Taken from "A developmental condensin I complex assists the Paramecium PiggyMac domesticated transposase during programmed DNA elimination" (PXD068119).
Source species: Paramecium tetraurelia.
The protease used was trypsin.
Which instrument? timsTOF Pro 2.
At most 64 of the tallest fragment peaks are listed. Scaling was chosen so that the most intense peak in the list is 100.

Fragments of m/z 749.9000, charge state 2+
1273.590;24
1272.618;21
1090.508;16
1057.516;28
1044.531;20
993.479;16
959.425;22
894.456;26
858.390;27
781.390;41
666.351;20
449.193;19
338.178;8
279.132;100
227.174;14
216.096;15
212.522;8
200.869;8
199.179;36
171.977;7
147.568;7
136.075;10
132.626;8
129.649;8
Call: LITNYLDQSLYR
Est. probability: 99%
Competing matches: none close
Mods: none | Formula: C68H107N17O21 | Monoisotopic mass: 1497.7827 Da | Precursor error: +1.8 ppm | Bond coverage: 6 of 11 | Source protein: Aldehyde dehydrogenase (GSPATT00012439001, A0D1J8) | Residues: 159-170 | Species: Paramecium tetraurelia | Precursor neutral mass: 1497.785 Da | Order not fixed by the main ion series: T3-N4, Q8-L10, Y11-R12
Peak annotations:
1273.590;24 n/a
1272.618;21 y(10)
1090.508;16 n/a
1057.516;28 y(8)
1044.531;20 n/a
993.479;16 n/a
959.425;22 n/a
894.456;26 y(7)
858.390;27 n/a
781.390;41 y(6)
666.351;20 y(5)
449.193;19 n/a
338.178;8 y(2)
279.132;100 n/a
227.174;14 b(2)
216.096;15 TN internal
212.522;8 n/a
200.869;8 n/a
199.179;36 a(2)
171.977;7 n/a
147.568;7 n/a
136.075;10 immonium Y
132.626;8 n/a
129.649;8 n/a